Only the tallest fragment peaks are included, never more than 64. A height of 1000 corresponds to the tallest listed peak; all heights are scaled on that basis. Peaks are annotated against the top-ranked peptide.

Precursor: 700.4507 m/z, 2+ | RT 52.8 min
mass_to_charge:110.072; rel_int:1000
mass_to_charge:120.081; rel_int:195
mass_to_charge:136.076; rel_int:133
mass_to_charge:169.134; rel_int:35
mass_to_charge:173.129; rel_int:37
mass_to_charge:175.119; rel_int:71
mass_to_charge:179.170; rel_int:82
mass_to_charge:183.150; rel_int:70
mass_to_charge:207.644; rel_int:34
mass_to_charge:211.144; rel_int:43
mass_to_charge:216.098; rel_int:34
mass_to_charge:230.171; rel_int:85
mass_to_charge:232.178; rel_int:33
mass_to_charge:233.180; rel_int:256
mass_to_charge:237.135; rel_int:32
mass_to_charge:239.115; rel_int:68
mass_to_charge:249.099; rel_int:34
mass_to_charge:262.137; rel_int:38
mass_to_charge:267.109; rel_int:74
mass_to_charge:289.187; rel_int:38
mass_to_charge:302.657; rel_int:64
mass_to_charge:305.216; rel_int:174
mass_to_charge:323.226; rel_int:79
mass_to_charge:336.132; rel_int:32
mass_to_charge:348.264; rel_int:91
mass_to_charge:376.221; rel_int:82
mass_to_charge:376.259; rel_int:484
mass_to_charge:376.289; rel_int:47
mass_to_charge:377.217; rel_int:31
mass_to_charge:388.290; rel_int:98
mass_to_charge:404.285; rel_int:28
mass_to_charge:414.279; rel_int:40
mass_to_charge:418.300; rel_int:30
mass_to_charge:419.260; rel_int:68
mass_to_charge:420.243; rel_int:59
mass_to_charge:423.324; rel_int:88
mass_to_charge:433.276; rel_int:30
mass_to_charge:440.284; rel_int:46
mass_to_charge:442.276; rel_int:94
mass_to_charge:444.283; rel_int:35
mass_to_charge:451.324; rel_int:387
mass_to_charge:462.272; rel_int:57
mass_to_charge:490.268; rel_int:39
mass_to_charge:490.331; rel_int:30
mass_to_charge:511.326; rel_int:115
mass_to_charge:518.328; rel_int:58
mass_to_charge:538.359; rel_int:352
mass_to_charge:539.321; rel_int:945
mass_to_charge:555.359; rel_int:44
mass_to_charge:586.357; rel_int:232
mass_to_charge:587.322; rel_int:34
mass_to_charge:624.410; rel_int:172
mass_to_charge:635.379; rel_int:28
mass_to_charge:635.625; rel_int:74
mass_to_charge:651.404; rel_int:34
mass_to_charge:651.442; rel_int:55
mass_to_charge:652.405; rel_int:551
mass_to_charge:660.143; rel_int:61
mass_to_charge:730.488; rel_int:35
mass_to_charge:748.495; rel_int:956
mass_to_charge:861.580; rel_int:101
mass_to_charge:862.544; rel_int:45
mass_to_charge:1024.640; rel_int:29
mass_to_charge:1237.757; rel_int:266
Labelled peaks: [(136.076, "Imm-Y"), (183.150, "IP-CO internal"), (211.144, "IP internal"), (305.216, "tag ion"), (348.264, "a1"), (376.259, "b1"), (451.324, "y1"), (511.326, "a2"), (538.359, "y2"), (539.321, "b2"), (624.410, "a3"), (651.442, "y3"), (652.405, "b3"), (730.488, "y4-H2O"), (748.495, "y4"), (861.580, "y5"), (862.544, "b5"), (1024.640, "y6")]
Putative IDs: {"[TMTpro]-AYIPISK[TMTpro]": 0.90}
Mods: a TMTpro tag on the N-terminus and a TMTpro tag on K7
Monoisotopic mass: 1398.8732 Da
Precursor mass error: +9.8 ppm
Intensity explained: 54%
Bond coverage: 6 of 6
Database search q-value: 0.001
Source protein: Transmembrane glycoprotein NMB (Gpnmb, Q99P91)
Protein positions: 219-225
Organism: Mus musculus

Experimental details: Organism of origin: Mus musculus. Experimental condition: material: whole brain. The protein sample was treated with trypsin for digestion. Spectra were acquired by HCD fragmentation; the instrument was Q Exactive HF-X.